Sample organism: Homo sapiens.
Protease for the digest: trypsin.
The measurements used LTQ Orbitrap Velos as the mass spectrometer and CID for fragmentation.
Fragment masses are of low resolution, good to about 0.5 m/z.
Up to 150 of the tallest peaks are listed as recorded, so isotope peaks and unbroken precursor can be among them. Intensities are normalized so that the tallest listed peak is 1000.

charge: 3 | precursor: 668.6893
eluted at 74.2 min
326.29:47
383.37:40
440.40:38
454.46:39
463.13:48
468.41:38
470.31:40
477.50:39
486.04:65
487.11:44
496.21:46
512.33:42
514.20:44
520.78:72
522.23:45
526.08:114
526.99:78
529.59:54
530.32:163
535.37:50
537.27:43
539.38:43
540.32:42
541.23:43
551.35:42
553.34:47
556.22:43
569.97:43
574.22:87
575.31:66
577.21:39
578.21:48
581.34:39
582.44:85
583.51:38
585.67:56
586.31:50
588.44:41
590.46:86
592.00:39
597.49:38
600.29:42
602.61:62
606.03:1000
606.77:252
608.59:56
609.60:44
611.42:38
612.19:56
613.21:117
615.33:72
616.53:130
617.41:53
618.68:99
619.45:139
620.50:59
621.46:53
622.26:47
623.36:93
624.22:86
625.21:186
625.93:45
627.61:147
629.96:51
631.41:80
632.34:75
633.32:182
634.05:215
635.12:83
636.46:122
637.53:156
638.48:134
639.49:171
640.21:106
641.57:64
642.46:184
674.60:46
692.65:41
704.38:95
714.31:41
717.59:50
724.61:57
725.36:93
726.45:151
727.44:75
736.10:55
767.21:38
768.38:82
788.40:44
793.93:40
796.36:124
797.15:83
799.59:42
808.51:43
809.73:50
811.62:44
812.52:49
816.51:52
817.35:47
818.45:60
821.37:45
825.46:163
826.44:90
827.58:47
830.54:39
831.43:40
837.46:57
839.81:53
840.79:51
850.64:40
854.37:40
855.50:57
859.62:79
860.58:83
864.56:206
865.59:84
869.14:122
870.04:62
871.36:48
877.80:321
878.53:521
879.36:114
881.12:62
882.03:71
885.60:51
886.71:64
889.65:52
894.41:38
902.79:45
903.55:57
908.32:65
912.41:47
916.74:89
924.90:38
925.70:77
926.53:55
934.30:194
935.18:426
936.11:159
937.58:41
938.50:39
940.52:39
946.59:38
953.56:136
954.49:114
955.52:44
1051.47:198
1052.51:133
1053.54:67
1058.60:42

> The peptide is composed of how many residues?
18 residues long.

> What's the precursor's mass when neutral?
Taking the proton mass 1.00728 off the m/z and then multiplying by 3 gives 2003.046 Da.

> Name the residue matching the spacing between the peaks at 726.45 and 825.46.
Difference 99.01, in line with valine (V) (residue mass 99.07).

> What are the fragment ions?
m/z 726.45: y7
m/z 825.46: y8 +V
m/z 1051.47: y10 +PE
m/z 768.38: y14++
m/z 796.36: y15++ +G
m/z 877.80: y16++ +Y
m/z 470.31: b4
m/z 816.51: b7 +AQF
m/z 953.56: b8 +H
m/z 590.46: b10++ +PE
m/z 640.21: b11++ +V
m/z 727.44: y7 13C
m/z 826.44: y8 13C
m/z 1052.51: y10 13C

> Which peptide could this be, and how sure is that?
K[+8.0142]LYGAQFHPEVGLTENGK[+8.0142] (confidence 99%)

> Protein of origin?
GMP synthase [glutamine-hydrolyzing] (GMPS, P49915), residues 183 to 200.

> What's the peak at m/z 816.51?
m/z 816.51 = b7; the first 7 residues (KLYGAQF), charge 1+.